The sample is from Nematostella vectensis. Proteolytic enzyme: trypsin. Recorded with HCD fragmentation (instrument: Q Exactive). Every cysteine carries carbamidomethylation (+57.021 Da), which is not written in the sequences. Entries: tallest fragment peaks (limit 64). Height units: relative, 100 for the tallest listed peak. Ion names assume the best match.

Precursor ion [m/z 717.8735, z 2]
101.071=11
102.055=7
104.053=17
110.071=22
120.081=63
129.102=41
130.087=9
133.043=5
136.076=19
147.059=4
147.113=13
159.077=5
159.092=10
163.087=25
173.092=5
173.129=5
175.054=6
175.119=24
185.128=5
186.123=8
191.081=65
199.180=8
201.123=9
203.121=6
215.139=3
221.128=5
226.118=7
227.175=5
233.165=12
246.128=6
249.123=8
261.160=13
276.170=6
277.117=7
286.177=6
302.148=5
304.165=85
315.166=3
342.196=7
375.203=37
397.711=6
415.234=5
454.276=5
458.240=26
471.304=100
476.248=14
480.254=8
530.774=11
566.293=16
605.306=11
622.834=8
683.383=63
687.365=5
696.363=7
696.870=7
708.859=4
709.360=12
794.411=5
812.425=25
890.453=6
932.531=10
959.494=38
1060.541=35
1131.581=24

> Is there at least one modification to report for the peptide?
Affirmative: carbamylation on the N-terminus.

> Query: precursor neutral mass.
Mass (neutral) 1433.732 Da, computed as (m/z − 1.00728) × 2.

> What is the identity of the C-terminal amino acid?
Arginine [R].

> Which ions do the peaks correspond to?
y1+ +R = 175.12, y4+ +PAK = 471.30, y6+ +PD = 683.38, y6++ = 342.20, y7+ +E = 812.43, y8+ +F = 959.49, y8++ = 480.25, y9+ +T = 1060.54, y9++ = 530.77, y10+ +A = 1131.58, y10++ = 566.29, y11++ +L = 622.83, b1+ +[+43.0058]-F = 191.08, b2+ +L = 304.17, b3+ +A = 375.20, b4+ +T = 476.25, y4-NH3+ = 454.28, y7-H2O+ = 794.41, y7-H2O++ = 397.71, b4-H2O+ = 458.24, b5-H2O+ = 605.31, a1+ = 163.09, a2+ = 276.17, p-NH3++ = 709.36, int(AT) = 173.09, int(LA) = 185.13, int(TF-CO) = 221.13, int(TF) = 249.12, int(FE) = 277.12, int(LAT) = 286.18, Imm-E = 102.06, Imm-F = 120.08

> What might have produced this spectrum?
[+43.0058]-FLATFEPDPAKR - 0.90

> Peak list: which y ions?
y1, y4, y6, y7, y8, y9, y10 and y11.

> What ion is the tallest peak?
That peak, m/z 471.304, is y4+: the last 4 residues (PAKR), charge 1+.

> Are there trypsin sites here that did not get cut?
The number of missed sites is 1: after K11.

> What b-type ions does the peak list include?
b1, b2, b3 and b4.